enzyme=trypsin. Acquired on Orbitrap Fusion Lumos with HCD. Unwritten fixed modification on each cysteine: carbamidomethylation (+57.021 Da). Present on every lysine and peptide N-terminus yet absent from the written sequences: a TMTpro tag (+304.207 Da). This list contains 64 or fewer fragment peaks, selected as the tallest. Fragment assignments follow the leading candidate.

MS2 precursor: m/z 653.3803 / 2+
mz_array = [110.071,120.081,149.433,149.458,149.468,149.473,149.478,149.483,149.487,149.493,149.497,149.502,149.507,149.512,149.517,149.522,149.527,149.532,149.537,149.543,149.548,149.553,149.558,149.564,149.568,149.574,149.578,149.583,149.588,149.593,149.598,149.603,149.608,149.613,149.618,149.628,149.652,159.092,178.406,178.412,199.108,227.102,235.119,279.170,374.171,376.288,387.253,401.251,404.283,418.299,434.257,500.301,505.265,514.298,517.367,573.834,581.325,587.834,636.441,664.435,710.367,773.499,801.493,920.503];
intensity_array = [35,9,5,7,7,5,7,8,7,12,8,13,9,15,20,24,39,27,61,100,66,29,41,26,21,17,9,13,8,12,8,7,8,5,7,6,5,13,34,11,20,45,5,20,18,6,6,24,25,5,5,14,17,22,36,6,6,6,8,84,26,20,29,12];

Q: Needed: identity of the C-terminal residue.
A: L/I, that is, leucine or isoleucine.

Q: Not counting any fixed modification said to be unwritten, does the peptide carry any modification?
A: No.

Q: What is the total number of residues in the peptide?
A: Residue count: 8.

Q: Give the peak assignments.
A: y2 +FL (279.170), y4 +PE (505.265), b1 +V (404.283), b2 +I (517.367), b3 +F (664.435), b4 +H (801.493), b4 2+ (401.251), b6 2+ +PE (514.298), b7 2+ +F (587.834), a1 (376.288), a3 (636.441), a4 (773.499), int. PEF (374.171), Imm-H (110.071), Imm-F (120.081)

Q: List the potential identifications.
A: VIFHPEFL (highly likely)